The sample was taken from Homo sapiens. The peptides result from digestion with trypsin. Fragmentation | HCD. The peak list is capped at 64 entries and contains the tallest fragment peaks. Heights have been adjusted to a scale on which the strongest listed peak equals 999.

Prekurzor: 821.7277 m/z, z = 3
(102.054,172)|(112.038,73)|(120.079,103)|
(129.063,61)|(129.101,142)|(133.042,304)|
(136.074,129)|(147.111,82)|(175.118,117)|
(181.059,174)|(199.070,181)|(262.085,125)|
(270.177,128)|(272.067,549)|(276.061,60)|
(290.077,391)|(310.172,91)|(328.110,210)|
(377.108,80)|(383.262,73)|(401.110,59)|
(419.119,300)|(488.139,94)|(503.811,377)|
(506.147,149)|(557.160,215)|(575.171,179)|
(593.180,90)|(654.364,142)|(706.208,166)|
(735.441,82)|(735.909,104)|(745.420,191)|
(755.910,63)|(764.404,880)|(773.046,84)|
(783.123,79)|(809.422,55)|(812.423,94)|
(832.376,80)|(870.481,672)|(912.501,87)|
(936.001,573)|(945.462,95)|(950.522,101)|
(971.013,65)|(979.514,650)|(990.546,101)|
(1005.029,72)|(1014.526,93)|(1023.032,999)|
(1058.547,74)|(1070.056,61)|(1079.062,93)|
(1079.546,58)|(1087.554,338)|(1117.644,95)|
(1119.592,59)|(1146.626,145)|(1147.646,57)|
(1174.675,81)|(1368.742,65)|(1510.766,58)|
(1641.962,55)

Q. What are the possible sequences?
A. [+42.0106]-SC[+57.0215]ESSMVLGYWDIRGLAHAIR
Match confidence: confident
Lower-ranked matches: none

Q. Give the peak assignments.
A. 102.054: a1, 133.042: imm C(cam), 136.074: imm Y, 175.118: y1, 262.085: a2, 270.177: int(VLG), 272.067: b2-H2O, 290.077: b2, 377.108: int(C[+57.0215]ES), 401.110: b3-H2O, 419.119: b3, 488.139: b4-H2O, 503.811: y9^2, 506.147: b4, 575.171: b5-H2O, 593.180: b5, 654.364: y11^2, 706.208: b6-H2O, 764.404: y13^2, 870.481: y15^2, 936.001: y16^2, 979.514: y17^2, 1014.526: y18-NH3^2, 1023.032: y18^2, 1087.554: y19^2, 1510.766: y13-NH3